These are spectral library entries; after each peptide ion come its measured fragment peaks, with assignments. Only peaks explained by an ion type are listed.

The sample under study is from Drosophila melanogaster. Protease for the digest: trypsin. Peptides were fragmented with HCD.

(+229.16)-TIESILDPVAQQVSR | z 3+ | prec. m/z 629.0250
peak 660.378 100 "b4"
peak 688.374 73 "y6"
peak 573.345 65 "b3"
peak 175.119 60 "y1"
peak 884.495 54 "y8"
peak 331.218 48 "b1"
peak 642.365 40 "b4-H2O"
peak 773.461 38 "b5"
peak 444.301 36 "b2"
peak 230.170 29 "tag ion"
peak 545.353 29 "a3"
peak 303.223 20 "a1"
peak 328.161 19 "int. AQQ"
Posterior probability: 99%